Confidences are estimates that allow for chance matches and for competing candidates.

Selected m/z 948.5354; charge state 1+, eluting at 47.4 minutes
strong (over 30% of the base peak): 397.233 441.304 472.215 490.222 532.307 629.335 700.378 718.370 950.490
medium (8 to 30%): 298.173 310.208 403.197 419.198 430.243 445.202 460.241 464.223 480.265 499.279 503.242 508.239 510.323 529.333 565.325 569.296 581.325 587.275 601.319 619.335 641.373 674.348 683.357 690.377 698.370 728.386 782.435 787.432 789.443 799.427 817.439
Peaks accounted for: {"441.304": "y4", "508.239": "b5", "718.370": "b7", "817.439": "b8", "510.323": "y5-H2O", "403.197": "b4-H2O", "490.222": "b5-H2O", "587.275": "b6-H2O", "700.378": "b7-H2O", "799.427": "b8-H2O", "690.377": "a7", "789.443": "a8", "298.173": "int SPL", "310.208": "int PLV"}
Ranked matches:
1. FATTSPLVL (very likely)
Calculated monoisotopic mass: 947.5328 Da | Share of listed intensity explained: 44% | Backbone bonds with an ion: 3 of 8 | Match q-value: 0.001 | Protein's organism: Homo sapiens

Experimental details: Source organism: Homo sapiens. The sample: material: pleural effusion cells; clinical group: epithelioid malignant pleural mesothelioma; extract: HLA class I peptides (W6/32 immunoprecipitation). Digestion enzyme: none used. The measurements were made on Bruker Daltonics timsTOF series.